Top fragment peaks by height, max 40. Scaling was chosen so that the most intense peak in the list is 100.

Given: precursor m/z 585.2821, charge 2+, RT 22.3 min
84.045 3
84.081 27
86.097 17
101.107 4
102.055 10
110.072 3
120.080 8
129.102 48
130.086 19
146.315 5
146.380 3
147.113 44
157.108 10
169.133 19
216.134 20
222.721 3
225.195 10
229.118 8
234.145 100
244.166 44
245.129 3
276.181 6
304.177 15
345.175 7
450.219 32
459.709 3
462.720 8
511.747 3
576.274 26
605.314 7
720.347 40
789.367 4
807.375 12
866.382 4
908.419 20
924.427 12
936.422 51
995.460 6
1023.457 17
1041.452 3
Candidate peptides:
#1 RFPGFDSESK, confident, 99%
PTMs: none | Chemical formula: C52H76N14O17 | Error: -1.4 ppm | Bond coverage: 6 of 9 | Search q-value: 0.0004 | Protein match: Large ribosomal subunit protein uL18 (PSYICH_LOCUS7835, A0A9P0G8F7) | Protein's organism: Psylliodes chrysocephalus | Neutral mass: 1168.550 Da | Order not fixed by the main ion series: R1-F2, P3-F5
Ions assigned: 147.113 is y1+; 234.145 is y2+; 450.219 is y4+; 866.382 is y8+; 304.177 is b2+; 605.314 is b5+; 720.347 is b6+; 807.375 is b7+; 936.422 is b8+; 1023.457 is b9+; 129.102 is y1-H2O+; 130.086 is y1-NH3+; 216.134 is y2-H2O+; 345.175 is y3-H2O+; 789.367 is b7-H2O+; 459.709 is b8-H2O++; 276.181 is a2+; 908.419 is a8+; 995.460 is a9+; 576.274 is p-H2O++; 245.129 is FP internal; 84.045 is immonium E-H2O; 84.081 is immonium K-NH3; 101.107 is immonium K; 102.055 is immonium E; 120.080 is immonium F

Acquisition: The analysed material came from Psylliodes chrysocephalus. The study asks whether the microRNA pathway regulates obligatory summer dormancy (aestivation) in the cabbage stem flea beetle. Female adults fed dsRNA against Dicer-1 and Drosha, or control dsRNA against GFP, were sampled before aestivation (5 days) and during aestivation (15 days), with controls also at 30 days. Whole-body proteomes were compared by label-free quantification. Recorded for this sample: material: whole body, adult females (pool of 4). The peptides result from digestion with trypsin. The spectra come from Q Exactive, and fragmentation was by HCD.